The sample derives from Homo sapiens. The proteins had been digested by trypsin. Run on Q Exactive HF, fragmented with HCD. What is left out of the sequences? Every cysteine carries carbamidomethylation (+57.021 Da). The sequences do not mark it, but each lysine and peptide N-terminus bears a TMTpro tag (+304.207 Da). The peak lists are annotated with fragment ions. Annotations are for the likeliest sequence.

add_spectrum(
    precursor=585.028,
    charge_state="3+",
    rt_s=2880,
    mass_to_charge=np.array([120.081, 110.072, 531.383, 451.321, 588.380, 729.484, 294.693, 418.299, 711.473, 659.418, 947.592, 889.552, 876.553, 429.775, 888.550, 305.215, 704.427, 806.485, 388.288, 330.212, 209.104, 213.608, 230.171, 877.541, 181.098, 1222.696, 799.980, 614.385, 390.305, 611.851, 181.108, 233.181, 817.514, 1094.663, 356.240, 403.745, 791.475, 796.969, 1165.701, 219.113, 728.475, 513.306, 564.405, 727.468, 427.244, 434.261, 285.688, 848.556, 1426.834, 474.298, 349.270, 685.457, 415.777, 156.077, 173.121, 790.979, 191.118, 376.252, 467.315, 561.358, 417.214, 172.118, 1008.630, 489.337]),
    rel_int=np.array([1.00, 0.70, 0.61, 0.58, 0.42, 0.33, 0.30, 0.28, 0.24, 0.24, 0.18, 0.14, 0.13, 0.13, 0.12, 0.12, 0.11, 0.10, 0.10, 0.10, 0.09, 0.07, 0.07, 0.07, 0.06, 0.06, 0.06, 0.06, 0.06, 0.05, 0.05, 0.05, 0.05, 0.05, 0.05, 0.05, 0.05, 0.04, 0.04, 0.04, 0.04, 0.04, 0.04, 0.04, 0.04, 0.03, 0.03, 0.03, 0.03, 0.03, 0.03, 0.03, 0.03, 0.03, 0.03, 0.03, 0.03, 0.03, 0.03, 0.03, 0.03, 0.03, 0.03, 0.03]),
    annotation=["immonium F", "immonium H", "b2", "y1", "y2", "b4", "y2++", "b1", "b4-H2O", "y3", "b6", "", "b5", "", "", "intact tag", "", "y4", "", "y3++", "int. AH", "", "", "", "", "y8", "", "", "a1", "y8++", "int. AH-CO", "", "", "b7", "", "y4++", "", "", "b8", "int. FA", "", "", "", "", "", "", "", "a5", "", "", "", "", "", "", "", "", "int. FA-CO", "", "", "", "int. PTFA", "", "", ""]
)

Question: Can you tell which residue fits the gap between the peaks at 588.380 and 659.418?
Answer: A gap of 71.038 fits alanine (A), residue mass 71.037.

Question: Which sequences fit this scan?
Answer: LLPTFAFAHK - very strong, 99%

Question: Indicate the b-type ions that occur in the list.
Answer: b1, b2, b4, b5, b6, b7 and b8.

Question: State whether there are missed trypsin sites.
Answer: Missed cleavages: none.